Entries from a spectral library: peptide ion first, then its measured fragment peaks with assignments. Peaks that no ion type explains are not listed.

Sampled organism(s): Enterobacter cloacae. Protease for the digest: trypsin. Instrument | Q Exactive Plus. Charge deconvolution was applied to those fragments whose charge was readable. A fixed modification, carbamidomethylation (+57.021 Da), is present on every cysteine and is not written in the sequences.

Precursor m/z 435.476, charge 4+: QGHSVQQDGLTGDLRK
129.103, 243 = y1-H2O; 130.086, 52 = y1-NH3;
147.113, 88 = y1; 208.654, 65 = y3(2+);
306.122, 99 = b3-NH3; 310.647, 54 = b6-NH3(2+);
393.153, 143 = b4-NH3; 416.300, 513 = y3;
491.238, 69 = b5-H2O; 492.223, 158 = b5-NH3;
509.249, 175 = b5; 531.330, 111 = y4;
588.350, 444 = y5; 607.317, 70 = y11-NH3(2+);
620.283, 179 = b6-NH3; 637.313, 99 = b6;
689.396, 999 = y6; 841.495, 65 = y8-H2O;
859.498, 143 = y8; 920.392, 69 = b9-NH3;
956.519, 70 = y9-H2O; 974.532, 127 = y9;
1085.569, 301 = y10-NH3
Probability correct: 99%

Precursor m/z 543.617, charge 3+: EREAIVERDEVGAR
158.092, 12 = y1-NH3; 175.119, 46 = y1;
401.712, 13 = y7(2+); 515.771, 14 = y9(2+);
531.288, 12 = y5; 599.317, 12 = b5;
646.319, 13 = y6; 727.874, 14 = b13(2+);
1098.554, 14 = b9; 1214.663, 14 = y11;
1227.600, 24 = b10; 1343.692, 47 = y12;
1383.687, 22 = b12; 1499.803, 92 = y13;
1628.840, 999 = prec
Probability correct: 99%

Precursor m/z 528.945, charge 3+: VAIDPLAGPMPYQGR
127.087, 38 = int GP-CO; 136.076, 53 = immonium Y;
143.118, 71 = a2; 153.103, 40 = b2-H2O;
155.082, 55 = int GP; 157.134, 13 = int AI-CO;
158.092, 15 = y1-NH3; 171.113, 76 = b2;
175.119, 61 = y1; 183.150, 52 = int PL-CO;
185.128, 18 = int AI; 201.106, 43 = int PM-CO;
211.144, 51 = int PL; 213.087, 14 = int DP;
226.119, 16 = int AGP; 229.101, 18 = int PM;
232.141, 20 = y2; 233.128, 28 = int PY-CO;
261.124, 16 = int PY; 282.182, 60 = int PLA;
326.173, 40 = int IDP; 339.204, 25 = int PLAG;
343.172, 15 = y3-NH3; 360.200, 47 = y3;
397.211, 22 = int AIDP; 399.226, 30 = b4;
496.279, 67 = b5; 523.264, 96 = y4;
603.293, 50 = y5-NH3; 609.365, 55 = b6;
620.317, 999 = y5; 680.399, 42 = b7;
737.422, 235 = b8; 751.358, 58 = y6;
848.412, 121 = y7; 905.432, 139 = y8;
976.471, 108 = y9; 1089.555, 12 = y10;
1186.608, 26 = y11
Probability correct: 99%

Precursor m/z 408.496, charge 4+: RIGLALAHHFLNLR
120.081, 134 = immonium F; 157.108, 16 = y1-H2O;
157.134, 89 = int LA-CO; 158.093, 19 = y1-NH3;
175.119, 109 = y1; 181.109, 41 = int AH-CO;
185.129, 42 = int LA; 209.104, 194 = int AH;
242.197, 20 = a2; 247.130, 16 = int HH-CO;
275.126, 62 = int HH; 285.134, 30 = int HF;
288.204, 55 = y2; 299.219, 33 = a3;
310.186, 19 = b3-NH3; 322.188, 83 = int LAH;
327.214, 429 = b3; 346.163, 34 = int AHH;
385.221, 18 = y3-NH3; 402.247, 126 = y3;
412.304, 278 = a4; 440.299, 501 = b4;
483.341, 192 = a5; 511.337, 402 = b5;
515.331, 144 = y4; 596.428, 21 = a6;
624.418, 38 = b6; 662.400, 465 = y5;
782.433, 25 = y6-NH3; 799.459, 999 = y6;
832.517, 88 = b8; 936.520, 373 = y7;
969.579, 66 = b9; 1007.557, 272 = y8;
1120.642, 238 = y9; 1191.677, 158 = y10
Probability correct: 99%